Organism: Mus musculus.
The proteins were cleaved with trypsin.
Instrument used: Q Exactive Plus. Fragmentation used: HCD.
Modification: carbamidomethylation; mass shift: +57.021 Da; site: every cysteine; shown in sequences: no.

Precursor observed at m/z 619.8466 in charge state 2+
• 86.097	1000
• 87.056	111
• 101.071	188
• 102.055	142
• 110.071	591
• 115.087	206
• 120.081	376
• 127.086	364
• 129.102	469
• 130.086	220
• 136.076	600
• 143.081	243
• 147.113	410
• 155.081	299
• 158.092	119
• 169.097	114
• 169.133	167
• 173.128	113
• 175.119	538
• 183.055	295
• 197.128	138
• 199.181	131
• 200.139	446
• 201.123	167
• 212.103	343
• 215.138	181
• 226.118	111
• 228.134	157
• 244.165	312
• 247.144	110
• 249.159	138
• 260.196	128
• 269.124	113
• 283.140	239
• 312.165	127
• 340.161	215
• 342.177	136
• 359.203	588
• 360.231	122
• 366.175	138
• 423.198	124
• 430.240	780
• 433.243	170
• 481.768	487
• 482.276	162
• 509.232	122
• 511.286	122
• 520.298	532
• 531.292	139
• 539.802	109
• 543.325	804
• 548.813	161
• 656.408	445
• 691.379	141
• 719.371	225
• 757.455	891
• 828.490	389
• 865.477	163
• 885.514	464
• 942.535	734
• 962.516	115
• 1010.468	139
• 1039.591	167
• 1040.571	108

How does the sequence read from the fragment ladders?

The neutral mass is 1237.679 Da for the 2+ precursor at m/z 619.8466.

y ions read from the C-terminal end; the starting point is water plus a proton (19.018):
y1 175.119: +156.101 = R
y3 359.203: +184.084 = perhaps P + S (order unknown)
y4 430.240: +71.037 = A
y5 543.325: +113.085 = L/I
y6 656.408: +113.083 = L/I
y7 757.455: +101.047 = T
y8 828.490: +71.035 = A
y9 885.514: +57.024 = G
y10 942.535: +57.021 = G
y11 1039.591: +97.056 = P
What remains between the final y ion and the whole peptide (MH+)? 199.09 = perhaps A + Q (order unknown)

Together the steps give {199.09}PGGATLLA{184.084}R, with each open stretch written as its mass. Mass does not tell L from I, so L stands for either.

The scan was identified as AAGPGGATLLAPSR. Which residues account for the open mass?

The gap of 199.09 is AAG, calculated 199.096.
The gap of 184.084 is PS, calculated 184.085.
Peptide mass: 1237.678 Da (calculated).

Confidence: 99%
Peak labels: 175.12: y1, 359.20: y3, 430.24: y4, 543.33: y5, 656.41: y6, 757.46: y7, 828.49: y8, 885.51: y9, 942.54: y10, 1039.59: y11, 520.30: y11^2+, 548.81: y12^2+, 143.08: b2, 158.09: y1-NH3, 342.18: y3-NH3, 539.80: y12-H2O^2+, 115.09: a2, 127.09: internal GP-CO, 155.08: internal GP, 169.10: internal AP, 197.13: internal TL-H2O, 212.10: internal GPG, 215.14: internal TL, 226.12: internal AGP, 269.12: internal GPGG, 283.14: internal AGPG, 86.10: imm(L/I)